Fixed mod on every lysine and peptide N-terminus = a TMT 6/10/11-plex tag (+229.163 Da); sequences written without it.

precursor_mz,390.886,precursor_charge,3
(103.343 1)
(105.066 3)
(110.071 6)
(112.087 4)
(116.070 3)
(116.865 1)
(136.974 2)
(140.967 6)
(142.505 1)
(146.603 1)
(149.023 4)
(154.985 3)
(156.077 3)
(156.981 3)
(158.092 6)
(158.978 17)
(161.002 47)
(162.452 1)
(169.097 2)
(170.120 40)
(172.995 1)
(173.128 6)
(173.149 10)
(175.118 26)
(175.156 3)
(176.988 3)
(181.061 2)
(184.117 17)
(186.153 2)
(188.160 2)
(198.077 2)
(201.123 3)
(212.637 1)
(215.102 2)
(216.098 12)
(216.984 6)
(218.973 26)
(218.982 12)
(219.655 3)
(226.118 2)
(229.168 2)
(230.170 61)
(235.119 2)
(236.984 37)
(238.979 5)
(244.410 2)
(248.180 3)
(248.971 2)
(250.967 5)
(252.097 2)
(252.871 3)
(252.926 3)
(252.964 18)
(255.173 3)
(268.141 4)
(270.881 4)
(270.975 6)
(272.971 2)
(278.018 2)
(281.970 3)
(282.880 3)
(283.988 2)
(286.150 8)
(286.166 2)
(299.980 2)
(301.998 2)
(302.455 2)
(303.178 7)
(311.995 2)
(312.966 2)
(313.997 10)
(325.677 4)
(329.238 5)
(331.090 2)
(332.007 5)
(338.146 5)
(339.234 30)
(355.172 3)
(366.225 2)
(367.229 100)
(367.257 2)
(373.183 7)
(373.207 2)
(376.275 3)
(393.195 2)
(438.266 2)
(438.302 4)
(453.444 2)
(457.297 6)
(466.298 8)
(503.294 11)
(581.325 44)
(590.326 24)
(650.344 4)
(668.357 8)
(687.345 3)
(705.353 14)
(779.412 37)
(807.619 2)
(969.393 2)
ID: HVDSLSQR (99%)
PTMs: only the fixed ones; Monoisotopic mass: 1169.6356 Da; Intensity explained: 47%; Bond coverage: 6 of 7; Precursor neutral mass: 1169.636 Da
Annotation:
b1	367.229
tag ion	230.170
b3	581.325
a1	339.234
y1	175.118
y5	590.326
b1++	184.117
y6	705.353
y4	503.294
b4	668.357
y2-NH3	286.150
b2	466.298
y3-NH3	373.183
y2	303.178
imm. H	110.071
y1-NH3	158.092
a2	438.302
b4-H2O++	325.677
b4-H2O	650.344
imm. R-NH3	112.087
y6-H2O	687.345

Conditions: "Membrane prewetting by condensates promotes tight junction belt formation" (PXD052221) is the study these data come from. The sample under study is from Canis lupus familiaris. Recorded for this sample: strain: MDCK-II. The protease used was trypsin. The mass spectrometer used for acquisition was Orbitrap Fusion Lumos.